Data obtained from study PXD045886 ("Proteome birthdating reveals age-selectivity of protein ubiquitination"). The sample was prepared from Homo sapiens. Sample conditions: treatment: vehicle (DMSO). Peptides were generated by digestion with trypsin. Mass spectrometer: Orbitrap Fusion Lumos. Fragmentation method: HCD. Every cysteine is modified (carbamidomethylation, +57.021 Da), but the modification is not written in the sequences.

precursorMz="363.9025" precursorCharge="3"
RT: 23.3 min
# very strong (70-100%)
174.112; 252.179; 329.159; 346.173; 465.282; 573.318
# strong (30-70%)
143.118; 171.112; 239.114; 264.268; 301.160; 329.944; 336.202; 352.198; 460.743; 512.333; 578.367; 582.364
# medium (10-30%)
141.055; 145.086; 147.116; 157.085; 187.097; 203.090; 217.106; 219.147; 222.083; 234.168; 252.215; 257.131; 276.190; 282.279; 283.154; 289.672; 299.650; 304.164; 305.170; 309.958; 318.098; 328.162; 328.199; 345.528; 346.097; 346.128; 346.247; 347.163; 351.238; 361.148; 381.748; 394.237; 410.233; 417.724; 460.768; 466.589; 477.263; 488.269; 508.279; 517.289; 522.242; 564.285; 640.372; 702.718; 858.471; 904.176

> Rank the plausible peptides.
THILLFLPK(+8.01) - confident

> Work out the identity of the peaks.
465.282: b4, 252.179: y2, 352.198: b3, 512.333: y4, 578.367: b5, 239.114: b2, 234.168: y2-H2O

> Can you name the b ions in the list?
b2, b3, b4 and b5.

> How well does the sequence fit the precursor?
Since the calculated m/z is 363.9019, the error works out to +1.8 ppm.

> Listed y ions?
y2 and y4.

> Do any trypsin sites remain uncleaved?
No missed sites.